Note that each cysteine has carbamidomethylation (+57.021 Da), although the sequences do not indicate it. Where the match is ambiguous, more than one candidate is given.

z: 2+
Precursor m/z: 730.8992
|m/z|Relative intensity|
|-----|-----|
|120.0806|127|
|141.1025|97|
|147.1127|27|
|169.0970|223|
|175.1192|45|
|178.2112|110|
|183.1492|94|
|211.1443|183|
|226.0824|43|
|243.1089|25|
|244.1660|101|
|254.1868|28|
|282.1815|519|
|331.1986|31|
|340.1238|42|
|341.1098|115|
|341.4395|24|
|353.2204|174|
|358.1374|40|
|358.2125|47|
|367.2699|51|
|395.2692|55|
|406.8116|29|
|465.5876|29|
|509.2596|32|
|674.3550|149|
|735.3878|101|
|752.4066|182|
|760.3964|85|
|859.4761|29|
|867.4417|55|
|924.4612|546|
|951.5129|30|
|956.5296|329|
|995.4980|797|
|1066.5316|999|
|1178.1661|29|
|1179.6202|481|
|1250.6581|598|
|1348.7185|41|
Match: LPALAAGDW(diox)LVFR, strong, 85%
Share of listed intensity explained: 82%
Bond coverage: 9 of 12
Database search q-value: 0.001
Source protein: ornithine decarboxylase (LOC113494295, A0A7E5VJA7)
Position in protein: 357-369
Precursor neutral mass: 1459.784 Da
Annotated peaks:
120.0806  imm F
141.1025  int PA-CO
169.0970  int PA
175.1192  y1
183.1492  a2
211.1443  b2
254.1868  a3
282.1815  b3
353.2204  int PALA
367.2699  a4
395.2692  b4
674.3550  y12 2+
735.3878  y5-NH3
752.4066  y5
867.4417  y6
924.4612  y7
995.4980  y8
1066.5316  y9
1179.6202  y10
1250.6581  y11

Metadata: Species listed for the study: Spodoptera frugiperda and Trichoplusia ni. Experimental condition: strain: High Five; material: cells; extract: tryptic peptides, high pH reversed-phase prefractionated; method: MaxQuant Andromeda peak list, HCD FTMS. Digestion of the proteins employed trypsin. These are deconvoluted peaks, so an ion of higher charge, the precursor included, can appear at its 1+ m/z.